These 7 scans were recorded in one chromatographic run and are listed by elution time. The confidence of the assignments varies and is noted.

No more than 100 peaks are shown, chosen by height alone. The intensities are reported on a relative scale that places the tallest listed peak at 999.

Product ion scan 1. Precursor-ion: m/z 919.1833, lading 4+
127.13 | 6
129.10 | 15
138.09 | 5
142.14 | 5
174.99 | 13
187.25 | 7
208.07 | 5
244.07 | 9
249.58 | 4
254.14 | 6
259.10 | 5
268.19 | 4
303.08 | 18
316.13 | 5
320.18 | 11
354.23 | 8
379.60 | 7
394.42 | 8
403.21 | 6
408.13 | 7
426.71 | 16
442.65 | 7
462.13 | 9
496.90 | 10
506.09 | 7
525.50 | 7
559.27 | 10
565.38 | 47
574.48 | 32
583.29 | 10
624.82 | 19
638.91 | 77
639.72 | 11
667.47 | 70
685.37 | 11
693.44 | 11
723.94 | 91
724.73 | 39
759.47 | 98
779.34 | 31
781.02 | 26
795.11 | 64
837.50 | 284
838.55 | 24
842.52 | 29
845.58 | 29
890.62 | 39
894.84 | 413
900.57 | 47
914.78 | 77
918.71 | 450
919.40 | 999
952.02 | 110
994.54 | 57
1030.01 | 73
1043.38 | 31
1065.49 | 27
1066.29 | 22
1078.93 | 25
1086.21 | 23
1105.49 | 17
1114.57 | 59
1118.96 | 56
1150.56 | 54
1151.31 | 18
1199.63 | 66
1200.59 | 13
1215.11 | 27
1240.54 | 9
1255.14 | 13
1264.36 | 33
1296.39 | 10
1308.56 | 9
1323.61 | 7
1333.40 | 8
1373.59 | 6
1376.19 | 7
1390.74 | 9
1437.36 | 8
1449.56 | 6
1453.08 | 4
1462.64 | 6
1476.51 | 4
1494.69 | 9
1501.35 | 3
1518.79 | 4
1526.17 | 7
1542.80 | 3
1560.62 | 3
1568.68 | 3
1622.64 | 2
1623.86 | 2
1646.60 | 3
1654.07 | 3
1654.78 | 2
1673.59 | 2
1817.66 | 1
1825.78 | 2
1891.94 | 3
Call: YRPLHNAASHEGLAATSGS[+79.9663]PPRSAPSSDSSPSFVR, probability 0.95
Elemental formula: C153H238N49O55P | Neutral mass: 3672.704 Da
Peak labels: 320.18 -> b2 | 426.71 -> b7^2 | 565.38 -> b10-H2O^2 | 583.29 -> y11^2 | 638.91 -> b11^2 | 723.94 -> b13^2 | 759.47 -> b14^2 | 779.34 -> y7 | 795.11 -> b15^2 | 845.58 -> b16^2 | 894.84 -> prec-H3PO4^4 | 900.57 -> y18-H3PO4^2 | 914.78 -> prec-H2O^4 | 952.02 -> b19-H3PO4^2 | 994.54 -> y20-H3PO4^2 | 1030.01 -> y21-H3PO4^2 | 1065.49 -> y22-H3PO4^2 | 1078.93 -> y21^2 | 1105.49 -> y22-H2O^2 | 1114.57 -> y22^2 | 1118.96 -> y33^3 | 1150.56 -> y24-H3PO4^2 | 1199.63 -> y24^2 | 1215.11 -> y25-H3PO4^2 | 1264.36 -> y25^2 | 1390.74 -> b27^2

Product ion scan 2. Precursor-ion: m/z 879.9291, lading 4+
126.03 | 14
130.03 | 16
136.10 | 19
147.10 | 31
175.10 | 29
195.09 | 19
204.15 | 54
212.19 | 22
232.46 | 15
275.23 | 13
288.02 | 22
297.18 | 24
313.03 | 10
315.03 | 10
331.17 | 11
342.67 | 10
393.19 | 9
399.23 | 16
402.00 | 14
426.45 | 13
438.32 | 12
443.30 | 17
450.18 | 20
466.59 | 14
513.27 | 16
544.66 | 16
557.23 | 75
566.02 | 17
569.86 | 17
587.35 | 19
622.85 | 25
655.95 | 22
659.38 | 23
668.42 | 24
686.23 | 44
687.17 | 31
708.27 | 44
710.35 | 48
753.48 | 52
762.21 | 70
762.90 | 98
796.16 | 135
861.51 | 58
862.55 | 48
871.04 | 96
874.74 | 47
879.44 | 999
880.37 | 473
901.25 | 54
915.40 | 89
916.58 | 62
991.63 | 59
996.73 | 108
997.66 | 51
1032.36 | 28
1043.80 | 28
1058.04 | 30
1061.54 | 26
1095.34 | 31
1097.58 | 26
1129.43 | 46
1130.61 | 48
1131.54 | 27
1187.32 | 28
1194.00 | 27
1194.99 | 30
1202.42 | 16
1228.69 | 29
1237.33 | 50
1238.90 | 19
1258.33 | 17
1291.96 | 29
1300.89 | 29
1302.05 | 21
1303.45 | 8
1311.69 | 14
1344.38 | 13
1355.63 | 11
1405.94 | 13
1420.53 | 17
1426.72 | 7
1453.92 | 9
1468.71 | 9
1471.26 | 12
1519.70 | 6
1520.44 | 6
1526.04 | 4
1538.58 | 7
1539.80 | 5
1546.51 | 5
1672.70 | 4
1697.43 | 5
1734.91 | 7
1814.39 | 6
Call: AGPAWM[+15.9949]VTRSEGHEEKPLPPAQSQTQEGGPAAGK at M+1, probability 0.80
Neutral mass: 3515.687 Da (M+1 peak)
Peak labels: 130.03 -> y1-NH3 | 147.10 -> y1 | 204.15 -> y2 | 275.23 -> y3 | 297.18 -> b4 | 443.30 -> y5 | 557.23 -> y7 | 566.02 -> y12^2 | 668.42 -> y8-H2O | 686.23 -> y8 | 796.16 -> b22^3 | 915.40 -> y10 | 916.58 -> y10+i | 1097.58 -> y31^3 | 1130.61 -> y12 | 1131.54 -> y12+i | 1194.00 -> b22^2 | 1202.42 -> b11 | 1237.33 -> b23^2 | 1258.33 -> y13 | 1300.89 -> b24^2 | 1311.69 -> y14-H2O | 1426.72 -> y15 | 1471.26 -> b27-H2O^2

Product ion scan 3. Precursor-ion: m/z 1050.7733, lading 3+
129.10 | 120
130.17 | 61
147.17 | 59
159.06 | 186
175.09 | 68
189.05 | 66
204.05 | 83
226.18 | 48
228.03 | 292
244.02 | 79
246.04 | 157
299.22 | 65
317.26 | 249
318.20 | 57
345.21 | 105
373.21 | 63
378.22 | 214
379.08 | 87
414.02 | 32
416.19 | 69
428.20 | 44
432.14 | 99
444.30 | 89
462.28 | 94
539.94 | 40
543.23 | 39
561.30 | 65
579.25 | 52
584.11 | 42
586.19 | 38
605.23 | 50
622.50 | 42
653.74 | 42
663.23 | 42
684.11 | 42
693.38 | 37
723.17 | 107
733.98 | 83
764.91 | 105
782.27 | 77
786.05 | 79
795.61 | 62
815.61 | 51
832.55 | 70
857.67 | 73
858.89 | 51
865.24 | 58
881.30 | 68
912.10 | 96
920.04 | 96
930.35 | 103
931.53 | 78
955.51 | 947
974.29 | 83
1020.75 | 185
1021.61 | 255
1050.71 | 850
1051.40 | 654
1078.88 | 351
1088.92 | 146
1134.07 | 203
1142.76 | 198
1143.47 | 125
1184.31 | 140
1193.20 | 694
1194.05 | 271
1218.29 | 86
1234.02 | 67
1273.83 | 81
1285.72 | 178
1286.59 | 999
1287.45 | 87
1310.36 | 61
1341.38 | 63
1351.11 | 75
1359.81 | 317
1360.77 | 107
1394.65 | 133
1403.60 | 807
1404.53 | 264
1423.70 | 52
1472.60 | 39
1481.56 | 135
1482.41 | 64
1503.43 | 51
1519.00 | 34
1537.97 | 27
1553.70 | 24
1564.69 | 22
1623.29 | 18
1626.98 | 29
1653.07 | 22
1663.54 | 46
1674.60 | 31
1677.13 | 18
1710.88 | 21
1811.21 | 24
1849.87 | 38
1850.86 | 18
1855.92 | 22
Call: STGVSFWTQDSDEN[+0.9840]EQERQSDTEDGSSK, probability 0.50; alternatively STGVSFWTQDSDENEQ[+0.9840]ERQSDTEDGSSK, probability 0.15; alternatively STGVSFWTQ[+0.9840]DSDENEQERQSDTEDGSSK, probability 0.15; alternatively STGVSFWTQDSDENEQERQ[+0.9840]SDTEDGSSK, probability 0.05
Neutral mass: 3149.298 Da
Peak labels, taking the likeliest candidate: 129.10 -> y1-H2O | 147.17 -> y1 | 159.06 -> imm W | 189.05 -> b2 | 228.03 -> b3-H2O | 246.04 -> b3 | 317.26 -> a4 | 345.21 -> b4 | 378.22 -> y4 | 432.14 -> b5 | 561.30 -> b6-H2O | 579.25 -> b6 | 723.17 -> y7 | 733.98 -> y13^2 | 1021.61 -> y18^2 | 1078.88 -> y19^2 | 1134.07 -> y20-H2O^2 | 1142.76 -> y20^2 | 1193.20 -> y21^2 | 1286.59 -> y22^2 | 1351.11 -> y23-H2O^2 | 1359.81 -> y23^2 | 1394.65 -> y24-H2O^2 | 1403.60 -> y24^2 | 1481.56 -> y26^2 | 1710.88 -> y15

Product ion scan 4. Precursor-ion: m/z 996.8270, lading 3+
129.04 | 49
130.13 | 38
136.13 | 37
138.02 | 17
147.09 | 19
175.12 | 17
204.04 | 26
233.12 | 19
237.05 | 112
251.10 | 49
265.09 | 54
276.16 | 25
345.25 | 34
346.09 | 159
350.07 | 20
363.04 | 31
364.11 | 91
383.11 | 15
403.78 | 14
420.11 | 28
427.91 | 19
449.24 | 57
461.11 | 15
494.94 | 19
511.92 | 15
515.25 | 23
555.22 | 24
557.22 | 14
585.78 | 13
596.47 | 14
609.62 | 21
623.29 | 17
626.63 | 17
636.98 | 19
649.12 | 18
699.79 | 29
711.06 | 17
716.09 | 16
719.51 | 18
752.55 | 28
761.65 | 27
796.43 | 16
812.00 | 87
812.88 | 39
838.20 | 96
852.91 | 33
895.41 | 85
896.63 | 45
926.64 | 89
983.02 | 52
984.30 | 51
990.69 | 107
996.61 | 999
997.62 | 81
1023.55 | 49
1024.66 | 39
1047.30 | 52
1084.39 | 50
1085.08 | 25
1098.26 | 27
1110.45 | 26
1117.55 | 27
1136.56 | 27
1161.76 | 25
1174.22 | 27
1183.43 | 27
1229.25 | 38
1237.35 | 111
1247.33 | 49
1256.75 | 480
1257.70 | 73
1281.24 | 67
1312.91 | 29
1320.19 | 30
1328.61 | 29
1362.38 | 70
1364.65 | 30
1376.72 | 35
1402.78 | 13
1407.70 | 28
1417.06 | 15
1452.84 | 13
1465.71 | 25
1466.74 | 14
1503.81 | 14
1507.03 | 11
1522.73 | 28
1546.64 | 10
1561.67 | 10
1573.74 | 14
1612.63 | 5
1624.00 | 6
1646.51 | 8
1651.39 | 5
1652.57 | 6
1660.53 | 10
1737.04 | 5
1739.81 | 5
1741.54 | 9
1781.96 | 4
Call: TYYSPVYRSPNHGTVELQGSQTALYR at M+1, probability 0.90
Elemental formula: C133H199N37O42 | Neutral mass: 2987.459 Da (M+1 peak)
Peak labels: 136.13 -> imm Y | 175.12 -> y1 | 237.05 -> a2 | 265.09 -> b2 | 515.25 -> b4 | 623.29 -> y5 | 838.20 -> y7 | 895.41 -> y8 | 926.64 -> b16^2 | 983.02 -> b17^2 | 990.69 -> prec-H2O^3 | 1023.55 -> y9 | 1024.66 -> y9+i | 1047.30 -> b18^2 | 1117.55 -> b9 | 1136.56 -> y10 | 1237.35 -> y22^2 | 1328.61 -> b11 | 1362.38 -> y24^2 | 1364.65 -> y12

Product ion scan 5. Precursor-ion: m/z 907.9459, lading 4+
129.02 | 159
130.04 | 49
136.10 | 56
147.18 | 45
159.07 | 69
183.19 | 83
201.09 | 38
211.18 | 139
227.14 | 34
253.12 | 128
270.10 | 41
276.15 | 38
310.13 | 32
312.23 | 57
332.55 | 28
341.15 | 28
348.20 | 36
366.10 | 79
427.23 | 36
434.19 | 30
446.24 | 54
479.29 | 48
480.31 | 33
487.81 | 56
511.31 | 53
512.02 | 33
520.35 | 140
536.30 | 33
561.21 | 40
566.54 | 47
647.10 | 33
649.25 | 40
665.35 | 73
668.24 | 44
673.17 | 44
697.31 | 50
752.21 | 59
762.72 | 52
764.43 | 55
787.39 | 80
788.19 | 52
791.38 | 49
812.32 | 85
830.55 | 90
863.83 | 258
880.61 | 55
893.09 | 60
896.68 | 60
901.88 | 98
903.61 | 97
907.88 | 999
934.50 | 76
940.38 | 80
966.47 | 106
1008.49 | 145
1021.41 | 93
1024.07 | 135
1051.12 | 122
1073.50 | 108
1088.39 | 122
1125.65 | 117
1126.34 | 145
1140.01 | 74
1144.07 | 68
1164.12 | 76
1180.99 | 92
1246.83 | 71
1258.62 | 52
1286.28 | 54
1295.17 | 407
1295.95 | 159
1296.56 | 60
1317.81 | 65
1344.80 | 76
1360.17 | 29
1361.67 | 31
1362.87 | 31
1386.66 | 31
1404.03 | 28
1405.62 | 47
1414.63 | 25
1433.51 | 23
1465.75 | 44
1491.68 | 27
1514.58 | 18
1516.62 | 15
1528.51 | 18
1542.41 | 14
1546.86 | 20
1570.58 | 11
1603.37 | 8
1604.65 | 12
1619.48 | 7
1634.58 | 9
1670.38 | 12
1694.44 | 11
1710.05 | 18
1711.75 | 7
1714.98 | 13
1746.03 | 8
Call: HDIIGEFKVPMNTVDFGHVTEEWRDLQSAEK at M+1, probability 0.99
Elemental formula: C161H243N43O51S | Neutral mass: 3627.754 Da (M+1 peak)
Peak labels: 129.02 -> y1-H2O | 147.18 -> y1 | 159.07 -> imm W | 253.12 -> b2 | 276.15 -> y2 | 348.20 -> b3-H2O | 366.10 -> b3 | 434.19 -> y4 | 479.29 -> b4 | 520.35 -> b9^2 | 536.30 -> b5 | 665.35 -> b6 | 791.38 -> b14^2 | 812.32 -> b7 | 863.83 -> y22^3 | 893.09 -> y15^2 | 940.38 -> b8 | 966.47 -> y16^2 | 1021.41 -> b9-H2O | 1024.07 -> y17^2 | 1073.50 -> y18^2 | 1088.39 -> y28^3 | 1126.34 -> y29^3 | 1180.99 -> y20^2 | 1246.83 -> y21^2 | 1286.28 -> y22-H2O^2 | 1295.17 -> y22^2 | 1344.80 -> y23^2 | 1465.75 -> b13-NH3 | 1491.68 -> y12 | 1546.86 -> y26^2

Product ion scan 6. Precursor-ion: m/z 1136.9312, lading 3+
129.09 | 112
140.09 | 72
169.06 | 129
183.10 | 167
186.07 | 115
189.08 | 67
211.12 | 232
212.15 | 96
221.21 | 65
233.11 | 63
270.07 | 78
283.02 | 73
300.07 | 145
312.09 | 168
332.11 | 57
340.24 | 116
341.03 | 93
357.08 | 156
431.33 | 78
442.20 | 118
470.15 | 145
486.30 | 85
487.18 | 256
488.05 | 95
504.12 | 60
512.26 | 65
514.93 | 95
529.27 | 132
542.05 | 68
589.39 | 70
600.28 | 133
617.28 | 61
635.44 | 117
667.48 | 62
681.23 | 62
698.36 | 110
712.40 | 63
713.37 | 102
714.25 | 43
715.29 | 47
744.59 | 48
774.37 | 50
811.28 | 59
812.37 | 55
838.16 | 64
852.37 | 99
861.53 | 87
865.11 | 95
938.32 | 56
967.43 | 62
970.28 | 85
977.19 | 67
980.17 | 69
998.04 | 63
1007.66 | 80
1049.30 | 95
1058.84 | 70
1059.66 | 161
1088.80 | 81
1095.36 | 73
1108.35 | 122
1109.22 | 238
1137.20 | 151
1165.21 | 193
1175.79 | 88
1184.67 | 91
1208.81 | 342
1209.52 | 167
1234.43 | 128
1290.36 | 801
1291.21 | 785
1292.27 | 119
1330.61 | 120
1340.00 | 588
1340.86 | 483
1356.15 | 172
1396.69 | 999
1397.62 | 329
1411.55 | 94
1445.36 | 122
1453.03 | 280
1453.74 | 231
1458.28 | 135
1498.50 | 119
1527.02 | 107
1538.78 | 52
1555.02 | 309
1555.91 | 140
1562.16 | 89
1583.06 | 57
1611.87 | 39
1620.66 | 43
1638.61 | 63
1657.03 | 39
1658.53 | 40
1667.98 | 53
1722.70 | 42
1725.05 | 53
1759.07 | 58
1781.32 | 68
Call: NGQGFILVYSLVNQQSFQ[+0.9840]DIKPMRDQIIR, probability 0.25; alternatively NGQGFILVYSLVNQQ[+0.9840]SFQDIKPMRDQIIR, probability 0.20; alternatively NGQGFILVYSLVNQ[+0.9840]QSFQDIKPMRDQIIR, probability 0.20; alternatively NGQGFILVYSLVN[+0.9840]QQSFQDIKPMRDQIIR, probability 0.20
Neutral mass: 3407.772 Da
Peak labels, taking the likeliest candidate: 270.07 -> y2-H2O | 283.02 -> b3-NH3 | 300.07 -> b3 | 357.08 -> b4 | 486.30 -> b5-H2O | 487.18 -> b5-NH3 | 488.05 -> b5-NH3+i | 504.12 -> b5 | 512.26 -> y4-NH3 | 514.93 -> y8^2 | 529.27 -> y4 | 600.28 -> b6-NH3 | 617.28 -> b6 | 635.44 -> y10^2 | 712.40 -> b7-H2O | 713.37 -> b7-NH3 | 714.25 -> b7-NH3+i | 811.28 -> b8-H2O | 938.32 -> y15^2 | 1059.66 -> y17^2 | 1109.22 -> y18^2 | 1208.81 -> y20^2 | 1290.36 -> y21^2 | 1340.00 -> y22^2 | 1396.69 -> y23^2 | 1453.03 -> y24^2 | 1527.02 -> y25^2 | 1555.02 -> y26^2

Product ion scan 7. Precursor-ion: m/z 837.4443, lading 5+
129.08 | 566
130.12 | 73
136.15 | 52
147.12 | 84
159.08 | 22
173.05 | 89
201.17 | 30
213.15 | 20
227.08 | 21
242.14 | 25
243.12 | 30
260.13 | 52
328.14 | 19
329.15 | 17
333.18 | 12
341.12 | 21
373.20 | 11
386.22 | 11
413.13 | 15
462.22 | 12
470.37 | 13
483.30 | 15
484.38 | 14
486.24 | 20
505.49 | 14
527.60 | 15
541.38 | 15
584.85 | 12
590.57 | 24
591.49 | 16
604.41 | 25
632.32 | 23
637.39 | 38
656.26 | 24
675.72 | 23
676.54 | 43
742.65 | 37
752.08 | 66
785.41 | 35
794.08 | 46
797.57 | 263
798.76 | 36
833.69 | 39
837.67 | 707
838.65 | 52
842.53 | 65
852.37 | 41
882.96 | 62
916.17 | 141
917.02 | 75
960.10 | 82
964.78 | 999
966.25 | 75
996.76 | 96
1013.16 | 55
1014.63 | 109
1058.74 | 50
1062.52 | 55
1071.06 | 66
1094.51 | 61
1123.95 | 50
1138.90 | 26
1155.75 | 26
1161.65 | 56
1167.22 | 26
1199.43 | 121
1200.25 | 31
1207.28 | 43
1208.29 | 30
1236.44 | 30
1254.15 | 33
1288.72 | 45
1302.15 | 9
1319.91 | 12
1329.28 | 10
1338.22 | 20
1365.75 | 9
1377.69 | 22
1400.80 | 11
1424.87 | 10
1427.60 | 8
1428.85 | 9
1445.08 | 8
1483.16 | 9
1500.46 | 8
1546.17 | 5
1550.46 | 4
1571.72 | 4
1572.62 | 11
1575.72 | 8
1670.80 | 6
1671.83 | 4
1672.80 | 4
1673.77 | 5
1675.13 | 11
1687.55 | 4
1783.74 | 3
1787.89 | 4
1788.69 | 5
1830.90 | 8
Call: SLKPDDLGSLRLNVVYTEDHVFSSEYYSPLRDLLLK at M+1, probability 0.98
Elemental formula: C190H297N47O59 | Neutral mass: 4182.185 Da (M+1 peak)
Peak labels: 129.08 -> y1-H2O | 136.15 -> imm Y | 147.12 -> y1 | 173.05 -> a2 | 201.17 -> b2 | 242.14 -> y2-H2O | 243.12 -> y2-NH3 | 260.13 -> y2 | 656.26 -> b6 | 842.53 -> y14^2 | 916.17 -> y15^2 | 1058.74 -> b19^2

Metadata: Taxon: Mus musculus. Conditions of this sample: strain: Swiss; material: brain synaptic membrane fraction; time: postnatal day 15; extract: co-immunoprecipitation, on-bead tryptic digest. Proteins were cut into peptides with trypsin. Fragment spectra were generated by HCD and measured on Orbitrap Fusion. Fragment masses are of low resolution, good to about 0.5 m/z.